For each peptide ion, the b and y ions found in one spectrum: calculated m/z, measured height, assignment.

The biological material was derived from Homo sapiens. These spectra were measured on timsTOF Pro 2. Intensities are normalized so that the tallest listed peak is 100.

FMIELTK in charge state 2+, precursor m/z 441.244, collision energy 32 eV
moz: 248.16 | y: 19 | annotation: y2
moz: 392.20 | y: 100 | annotation: b3
moz: 490.29 | y: 58 | annotation: y4
moz: 603.37 | y: 34 | annotation: y5
moz: 734.41 | y: 31 | annotation: y6

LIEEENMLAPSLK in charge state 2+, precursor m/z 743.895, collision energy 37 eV
moz: 444.28 | y: 88 | annotation: y4
moz: 485.26 | y: 95 | annotation: b4
moz: 515.32 | y: 85 | annotation: y5
moz: 628.40 | y: 68 | annotation: y6
moz: 728.35 | y: 57 | annotation: b6
moz: 759.44 | y: 57 | annotation: y7
moz: 859.39 | y: 48 | annotation: b7
moz: 873.49 | y: 100 | annotation: y8
moz: 972.47 | y: 11 | annotation: b8
moz: 1002.53 | y: 41 | annotation: y9
moz: 1131.57 | y: 35 | annotation: y10
moz: 1260.61 | y: 17 | annotation: y11

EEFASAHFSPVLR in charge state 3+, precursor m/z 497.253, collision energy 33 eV
moz: 259.09 | y: 27 | annotation: b2
moz: 387.27 | y: 28 | annotation: y3
moz: 428.25 | y: 56 | annotation: y7^2+
moz: 463.76 | y: 62 | annotation: y8^2+
moz: 484.32 | y: 63 | annotation: y4
moz: 507.28 | y: 40 | annotation: y9^2+
moz: 542.80 | y: 28 | annotation: y10^2+
moz: 571.36 | y: 72 | annotation: y5
moz: 718.42 | y: 100 | annotation: y6
moz: 855.48 | y: 22 | annotation: y7
moz: 926.52 | y: 30 | annotation: y8
moz: 1013.55 | y: 38 | annotation: y9
moz: 1084.59 | y: 28 | annotation: y10

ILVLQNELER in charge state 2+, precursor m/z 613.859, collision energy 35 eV
moz: 227.18 | y: 66 | annotation: b2
moz: 304.16 | y: 59 | annotation: y2
moz: 417.25 | y: 85 | annotation: y3
moz: 660.33 | y: 25 | annotation: y5
moz: 788.39 | y: 47 | annotation: y6
moz: 901.47 | y: 84 | annotation: y7
moz: 1000.54 | y: 100 | annotation: y8